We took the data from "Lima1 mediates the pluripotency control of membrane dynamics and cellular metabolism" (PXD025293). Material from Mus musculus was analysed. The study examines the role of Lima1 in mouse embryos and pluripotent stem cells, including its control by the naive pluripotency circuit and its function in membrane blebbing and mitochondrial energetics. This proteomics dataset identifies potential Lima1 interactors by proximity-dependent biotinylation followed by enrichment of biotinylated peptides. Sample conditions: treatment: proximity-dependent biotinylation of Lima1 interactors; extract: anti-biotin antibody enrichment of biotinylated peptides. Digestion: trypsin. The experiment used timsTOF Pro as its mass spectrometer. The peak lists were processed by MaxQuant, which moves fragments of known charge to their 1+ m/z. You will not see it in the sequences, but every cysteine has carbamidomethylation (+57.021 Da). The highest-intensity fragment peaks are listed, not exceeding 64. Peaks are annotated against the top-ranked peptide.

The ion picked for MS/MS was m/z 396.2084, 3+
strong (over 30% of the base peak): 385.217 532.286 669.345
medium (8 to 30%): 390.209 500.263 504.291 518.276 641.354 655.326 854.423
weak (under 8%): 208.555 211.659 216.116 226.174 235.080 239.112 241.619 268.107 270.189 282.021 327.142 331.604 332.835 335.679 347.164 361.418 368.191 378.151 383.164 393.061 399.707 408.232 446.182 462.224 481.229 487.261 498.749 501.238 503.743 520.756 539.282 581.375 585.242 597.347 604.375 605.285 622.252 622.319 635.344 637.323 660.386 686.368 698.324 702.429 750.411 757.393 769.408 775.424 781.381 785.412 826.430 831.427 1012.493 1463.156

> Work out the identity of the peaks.
390.209 = y3, 518.276 = y4, 655.326 = y5, 270.189 = b2, 385.217 = b3, 532.286 = b4, 669.345 = b5, 854.423 = b7, 520.756 = b8²⁺, 500.263 = y4-H2O, 501.238 = y4-NH3, 1012.493 = y8-H2O, 368.191 = b3-NH3, 504.291 = a4, 826.430 = a7

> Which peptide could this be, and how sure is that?
RLDFHQGWK (0.99)

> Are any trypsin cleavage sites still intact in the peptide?
The sequence shows 1: after R1.

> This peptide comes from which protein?
Sentrin-specific protease 3 (Senp3, Q9EP97), residues 502 to 510.